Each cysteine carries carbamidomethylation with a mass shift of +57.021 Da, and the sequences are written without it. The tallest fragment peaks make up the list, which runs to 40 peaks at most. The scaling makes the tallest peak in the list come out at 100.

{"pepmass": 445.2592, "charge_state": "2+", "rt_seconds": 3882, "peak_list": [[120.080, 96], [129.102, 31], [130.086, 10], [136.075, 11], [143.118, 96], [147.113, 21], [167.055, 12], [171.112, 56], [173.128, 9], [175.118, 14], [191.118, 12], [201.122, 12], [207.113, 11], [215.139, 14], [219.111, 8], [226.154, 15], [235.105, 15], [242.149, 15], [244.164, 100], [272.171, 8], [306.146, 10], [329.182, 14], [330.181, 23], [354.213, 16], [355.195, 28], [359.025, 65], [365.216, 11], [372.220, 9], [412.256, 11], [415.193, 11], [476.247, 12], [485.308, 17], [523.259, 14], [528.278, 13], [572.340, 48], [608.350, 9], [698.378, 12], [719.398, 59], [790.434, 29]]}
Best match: VAFSLQPK
Posterior probability: 99%
PTMs: none; Formula: C42H68N10O11; Mass error: -3.4 ppm; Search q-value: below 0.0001; Measured neutral mass: 888.504 Da
Fragment annotation: 120.080: imm. F, 129.102: y1-H2O+, 130.086: y1-NH3+, 143.118: a2+, 147.113: y1+, 171.112: b2+, 173.128: internal SL-CO, 191.118: internal AF-CO, 201.122: internal SL, 207.113: internal FS-CO, 219.111: internal AF, 226.154: y2-H2O+, 235.105: internal FS, 242.149: internal LQ, 244.164: y2+, 329.182: internal SLQ, 354.213: y3-H2O+, 355.195: y3-NH3+, 372.220: y3+, 476.247: internal FSLQ, 485.308: y4+, 572.340: y5+, 719.398: y6+, 790.434: y7+

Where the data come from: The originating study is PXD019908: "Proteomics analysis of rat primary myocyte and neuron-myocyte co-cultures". Material from Rattus norvegicus was analysed. Cell lysates run briefly into SDS-PAGE, in-gel reduction, alkylation and trypsin digestion; nanoLC on 50 cm C18 column with 2 h gradient, Q Exactive label-free DDA. The peptides result from digestion with trypsin. Mass spectrometer: Q Exactive.